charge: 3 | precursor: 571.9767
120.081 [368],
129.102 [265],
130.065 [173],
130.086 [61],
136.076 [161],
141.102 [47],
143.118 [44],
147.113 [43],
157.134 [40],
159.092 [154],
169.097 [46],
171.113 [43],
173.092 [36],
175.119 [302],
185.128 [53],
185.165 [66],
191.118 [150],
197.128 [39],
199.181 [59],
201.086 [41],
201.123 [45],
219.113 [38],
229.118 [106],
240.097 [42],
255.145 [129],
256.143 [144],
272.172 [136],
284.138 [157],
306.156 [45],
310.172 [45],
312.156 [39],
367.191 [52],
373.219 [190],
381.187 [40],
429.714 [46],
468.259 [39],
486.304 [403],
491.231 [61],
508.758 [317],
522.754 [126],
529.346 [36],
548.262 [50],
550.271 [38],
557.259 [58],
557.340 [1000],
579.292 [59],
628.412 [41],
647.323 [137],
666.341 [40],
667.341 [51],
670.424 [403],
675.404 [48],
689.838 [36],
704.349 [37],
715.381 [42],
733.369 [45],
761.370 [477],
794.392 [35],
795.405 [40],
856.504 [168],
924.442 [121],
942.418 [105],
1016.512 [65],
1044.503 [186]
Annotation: 141.102 [a(2)], 157.134 [internal-IA-CO], 159.092 [Imm-W], 169.097 [b(2)], 175.119 [y(1)], 185.128 [internal-IA], 255.145 [y(2)-NH3], 256.143 [internal-PW-CO], 272.172 [y(2)], 284.138 [internal-PW], 306.156 [b(3)], 373.219 [y(3)], 381.187 [b(9)^2], 429.714 [b(10)^2], 468.259 [internal-PWIA], 486.304 [y(4)], 491.231 [b(5)], 522.754 [b(11)^2], 548.262 [b(6)], 557.340 [y(5)], 579.292 [b(12)^2], 647.323 [b(7)], 670.424 [y(6)], 704.349 [b(8)], 733.369 [a(9)], 761.370 [b(9)], 856.504 [y(7)], 1016.512 [a(11)], 1044.503 [b(11)]
Suggested sequence: PAHGQGVGGPWIAITPR 99%
Modifications: none; Precursor mass error: -1.6 ppm; Bonds covered: 14 of 16; Taxon: Paracoccus denitrificans; Precursor neutral mass: 1712.908 Da

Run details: Source species: Paracoccus denitrificans SD1. Sample conditions: material: cells. Proteolysis was carried out with trypsin. Measured on Orbitrap Exploris 480 (HCD).